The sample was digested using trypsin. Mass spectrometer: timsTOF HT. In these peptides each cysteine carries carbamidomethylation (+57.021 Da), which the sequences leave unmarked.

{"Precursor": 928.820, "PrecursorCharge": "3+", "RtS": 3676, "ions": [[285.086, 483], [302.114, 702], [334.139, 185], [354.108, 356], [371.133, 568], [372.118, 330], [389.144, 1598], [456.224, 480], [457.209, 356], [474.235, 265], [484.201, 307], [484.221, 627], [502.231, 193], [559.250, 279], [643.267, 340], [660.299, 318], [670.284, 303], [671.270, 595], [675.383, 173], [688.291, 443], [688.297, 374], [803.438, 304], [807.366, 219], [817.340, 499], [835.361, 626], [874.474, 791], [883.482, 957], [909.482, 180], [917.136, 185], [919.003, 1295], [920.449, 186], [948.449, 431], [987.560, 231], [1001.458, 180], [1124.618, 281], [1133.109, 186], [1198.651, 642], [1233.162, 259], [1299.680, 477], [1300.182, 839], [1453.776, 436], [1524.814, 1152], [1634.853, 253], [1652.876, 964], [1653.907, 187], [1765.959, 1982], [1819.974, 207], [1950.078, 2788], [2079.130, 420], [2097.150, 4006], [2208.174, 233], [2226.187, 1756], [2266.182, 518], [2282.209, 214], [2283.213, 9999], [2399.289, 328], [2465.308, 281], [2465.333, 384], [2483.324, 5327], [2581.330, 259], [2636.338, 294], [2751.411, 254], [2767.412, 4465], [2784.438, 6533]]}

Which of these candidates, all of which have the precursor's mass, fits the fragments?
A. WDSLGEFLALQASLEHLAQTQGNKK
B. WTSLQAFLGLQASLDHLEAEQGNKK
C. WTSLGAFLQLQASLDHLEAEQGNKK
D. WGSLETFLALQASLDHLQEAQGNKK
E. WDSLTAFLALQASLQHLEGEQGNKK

A, that is, WDSLGEFLALQASLEHLAQTQGNKK.

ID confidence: high
Peaks accounted for: b2 (302.114), int. GEF (334.139), b3-H2O (371.133), b3 (389.144), a4 (474.235), b4-H2O (484.221), b4 (502.231), b5 (559.250), a6 (660.299), b6-H2O (670.284), y6 (675.383), b6 (688.291), y7 (803.438), a7 (807.366), b7 (835.361), y8 (874.474), y16 2+ (883.482), y17 2+ (919.003), a8 (920.449), b8 (948.449), y9 (987.560), y10 (1124.618), y21-H2O 2+ (1133.109), y22 2+ (1198.651), y23-H2O 2+ (1233.162), y24 2+ (1299.680), y24 2+ iso1 (1300.182), y13 (1453.776), y14 (1524.814), y15-H2O (1634.853), y15 (1652.876), y16 (1765.959), y17-NH3 (1819.974), y18 (1950.078), y19-H2O (2079.130), y19 (2097.150), y20-H2O (2208.174), y20 (2226.187), y21-NH3 (2266.182), y21 (2283.213), y23-H2O (2465.308), y23 (2483.324), y24-NH3 (2581.330), prec (2784.438)